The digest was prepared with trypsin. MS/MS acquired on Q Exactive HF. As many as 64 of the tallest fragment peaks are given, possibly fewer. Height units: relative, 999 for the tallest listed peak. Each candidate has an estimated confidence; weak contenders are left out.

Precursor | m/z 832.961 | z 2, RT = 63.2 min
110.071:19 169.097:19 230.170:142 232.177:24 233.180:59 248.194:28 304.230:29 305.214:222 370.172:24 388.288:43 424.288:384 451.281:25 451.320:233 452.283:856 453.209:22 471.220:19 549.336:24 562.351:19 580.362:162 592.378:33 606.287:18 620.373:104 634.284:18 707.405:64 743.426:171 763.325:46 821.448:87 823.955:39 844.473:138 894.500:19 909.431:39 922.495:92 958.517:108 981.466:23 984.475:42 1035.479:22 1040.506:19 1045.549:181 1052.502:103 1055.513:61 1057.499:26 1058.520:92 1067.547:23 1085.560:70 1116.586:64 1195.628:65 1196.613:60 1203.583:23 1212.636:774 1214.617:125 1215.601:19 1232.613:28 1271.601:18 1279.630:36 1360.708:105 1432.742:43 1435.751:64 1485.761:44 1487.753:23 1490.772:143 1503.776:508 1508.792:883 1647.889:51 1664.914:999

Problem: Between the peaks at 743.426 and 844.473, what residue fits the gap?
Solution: Delta = 101.047; match: threonine (T) (residue mass 101.048).

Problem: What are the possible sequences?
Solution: [TMTpro]-FPASNTYEK[TMTpro] (confidence 99%)

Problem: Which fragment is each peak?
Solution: prec at 1664.91 | b1 at 452.28 | a1 at 424.29 | y1 at 451.32 | cleaved tag at 305.21 | y6 at 1045.55 | y3 at 743.43 | y2 at 580.36 | y4 at 844.47 | y5 at 958.52 | b3 at 620.37 | b6 at 922.50 | b5 at 821.45 | b7 at 1085.56 | y8-H2O at 1195.63 | y7 at 1116.59 | b4 at 707.41 | prec-H2O++ at 823.96 | a3 at 592.38 | internal-PASN at 370.17 | b2 at 549.34 | b7-H2O at 1067.55 | internal-PASNT at 471.22 | y2-H2O at 562.35 | a6 at 894.50 | internal-PASNTY at 634.28

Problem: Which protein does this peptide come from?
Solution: Syntaphilin (Snph, B5DF41), residues 287 to 295.

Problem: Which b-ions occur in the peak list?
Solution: b1, b2, b3, b4, b5, b6 and b7.